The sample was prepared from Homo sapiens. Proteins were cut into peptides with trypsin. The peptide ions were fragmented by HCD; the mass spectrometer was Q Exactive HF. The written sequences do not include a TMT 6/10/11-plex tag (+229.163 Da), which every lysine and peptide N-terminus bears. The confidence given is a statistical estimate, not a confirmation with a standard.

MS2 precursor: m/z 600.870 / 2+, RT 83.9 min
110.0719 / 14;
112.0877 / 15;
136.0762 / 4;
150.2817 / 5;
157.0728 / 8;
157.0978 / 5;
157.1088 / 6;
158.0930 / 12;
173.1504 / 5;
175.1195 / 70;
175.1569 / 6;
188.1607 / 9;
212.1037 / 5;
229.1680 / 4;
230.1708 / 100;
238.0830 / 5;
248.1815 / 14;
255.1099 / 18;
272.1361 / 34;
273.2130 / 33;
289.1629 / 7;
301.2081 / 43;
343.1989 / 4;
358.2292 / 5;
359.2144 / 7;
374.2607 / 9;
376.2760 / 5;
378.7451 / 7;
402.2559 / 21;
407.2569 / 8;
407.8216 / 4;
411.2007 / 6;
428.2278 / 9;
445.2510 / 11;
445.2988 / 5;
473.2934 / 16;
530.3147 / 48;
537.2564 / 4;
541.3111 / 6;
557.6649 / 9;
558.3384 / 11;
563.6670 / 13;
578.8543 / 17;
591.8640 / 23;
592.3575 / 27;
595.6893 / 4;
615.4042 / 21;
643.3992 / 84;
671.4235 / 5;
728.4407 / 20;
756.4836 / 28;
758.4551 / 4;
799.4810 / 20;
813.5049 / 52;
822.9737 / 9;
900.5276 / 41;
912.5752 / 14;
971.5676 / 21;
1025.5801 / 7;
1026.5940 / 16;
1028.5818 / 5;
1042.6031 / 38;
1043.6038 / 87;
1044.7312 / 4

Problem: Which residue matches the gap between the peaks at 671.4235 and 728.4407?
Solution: Peak-to-peak difference 57.0172; matches glycine (G), residue mass 57.0215.

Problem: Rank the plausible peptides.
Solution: ATAGIIGVNR
Match probability: 99%
Runners-up: none in contention

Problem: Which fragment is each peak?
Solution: 112.0877 is immonium R-NH3, 157.0978 is internal GV, 157.1088 is y1-H2O, 158.0930 is y1-NH3, 175.1195 is y1, 230.1708 is intact tag, 272.1361 is y2-NH3, 273.2130 is a1, 289.1629 is y2, 301.2081 is b1, 343.1989 is internal TAGI, 374.2607 is a2, 402.2559 is b2, 428.2278 is y4-NH3, 445.2510 is y4, 445.2988 is a3, 473.2934 is b3, 530.3147 is b4, 541.3111 is y5-NH3, 558.3384 is y5, 591.8640 is precursor-H2O(2+), 592.3575 is precursor-NH3(2+), 615.4042 is a5, 643.3992 is b5, 671.4235 is y6, 728.4407 is y7, 756.4836 is b6, 799.4810 is y8, 813.5049 is b7, 900.5276 is y9, 912.5752 is b8

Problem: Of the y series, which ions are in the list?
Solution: y1, y2, y4, y5, y6, y7, y8 and y9.

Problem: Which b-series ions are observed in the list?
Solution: b1, b2, b3, b4, b5, b6, b7 and b8.

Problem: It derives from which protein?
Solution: Clathrin heavy chain 1 (CLTC, Q00610), residues 311 to 320.

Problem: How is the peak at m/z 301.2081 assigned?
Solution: The m/z 301.2081 peak is b1, meaning the first residue (A), charge 1+.